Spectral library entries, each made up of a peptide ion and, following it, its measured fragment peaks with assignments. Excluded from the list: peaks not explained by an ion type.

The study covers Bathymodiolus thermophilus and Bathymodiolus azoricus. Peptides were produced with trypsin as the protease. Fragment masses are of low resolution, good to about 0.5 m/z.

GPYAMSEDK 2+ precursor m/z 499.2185
155.07 8 b2
262.26 11 y2
290.29 14 a3
300.25 3 b3-H2O
318.25 27 b3
361.31 28 a4
373.33 5 y3-H2O
389.32 32 b4
390.39 4 b4 isotope
391.42 8 y3
422.38 26 y7++
470.80 10 y8++
478.20 71 y4
479.27 12 y4 isotope
490.44 58 prec-H2O++
520.24 26 b5
521.33 5 b5 isotope
607.45 5 b6
608.41 3 b6 isotope
609.35 90 y5
610.34 24 y5 isotope
680.38 100 y6
681.37 30 y6 isotope
718.39 3 b7-H2O
736.46 7 b7
843.46 58 y7
844.44 19 y7 isotope
851.52 7 b8
852.42 3 b8 isotope
Posterior probability: 99%

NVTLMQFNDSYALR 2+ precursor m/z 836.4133
359.29 17 y3
428.34 13 b4
522.35 19 y4
559.30 18 b5
609.31 53 y5
610.38 17 y5 isotope
623.01 27 y10++
670.40 18 b6-NH3 or y11-H2O++
679.40 11 y11++
687.36 24 b6
724.34 21 y6
730.10 100 y12++
817.45 29 b7-NH3
821.42 33 y7-NH3
827.20 81 prec-H2O++
948.49 14 b8
985.45 97 y8
986.51 38 y8 isotope
1063.49 17 b9
1113.54 88 y9
1114.59 42 y9 isotope
1244.58 69 y10
1245.58 43 y10 isotope
1357.71 17 y11
1358.73 12 y11 isotope
1458.67 16 y12
1497.71 15 b13
1498.64 12 b13 isotope
Posterior probability: 99%